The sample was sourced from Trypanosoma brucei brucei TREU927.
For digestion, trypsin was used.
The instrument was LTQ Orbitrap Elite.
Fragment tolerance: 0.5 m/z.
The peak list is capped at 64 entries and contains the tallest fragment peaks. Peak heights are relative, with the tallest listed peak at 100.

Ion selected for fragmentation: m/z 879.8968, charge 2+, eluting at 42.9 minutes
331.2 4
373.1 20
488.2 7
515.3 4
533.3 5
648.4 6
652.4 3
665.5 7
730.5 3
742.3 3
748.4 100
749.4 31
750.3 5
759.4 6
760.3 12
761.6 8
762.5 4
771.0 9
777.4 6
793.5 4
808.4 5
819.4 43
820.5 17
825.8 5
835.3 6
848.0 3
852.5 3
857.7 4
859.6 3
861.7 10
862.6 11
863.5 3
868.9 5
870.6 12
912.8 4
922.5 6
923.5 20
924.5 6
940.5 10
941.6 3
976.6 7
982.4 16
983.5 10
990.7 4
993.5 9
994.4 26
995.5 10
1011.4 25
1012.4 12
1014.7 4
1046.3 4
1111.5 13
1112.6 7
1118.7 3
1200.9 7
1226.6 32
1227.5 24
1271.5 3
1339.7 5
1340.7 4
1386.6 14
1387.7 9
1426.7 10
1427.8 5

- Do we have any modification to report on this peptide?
  No, none to report.

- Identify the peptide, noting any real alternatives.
  FANSLDEYAPYDPEK, probability 0.99

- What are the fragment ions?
  y3 373.1, y4 488.2, b5-H2O 515.3, b5 533.3, b6 648.4, y6 748.4, y6 isotope 749.4, b7-H2O 759.4, b7-NH3 760.3, y13++ 771.0, b7 777.4, y7 819.4, y7 isotope 820.5, b8-H2O 922.5, b8 940.5, b8 isotope 941.6, y8 982.4, y8 isotope 983.5, b9-H2O 993.5, b9-NH3 994.4, b9-NH3 isotope 995.5, b9 1011.4, b9 isotope 1012.4, y9 1111.5, y9 isotope 1112.6, y10 1226.6, y10 isotope 1227.5, b11 1271.5, y11 1339.7, y11 isotope 1340.7, b12 1386.6, b12 isotope 1387.7, y12 1426.7, y12 isotope 1427.8

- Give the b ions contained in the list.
  b5, b6, b7, b8, b9, b11 and b12.

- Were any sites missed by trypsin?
  Missed cleavages: none.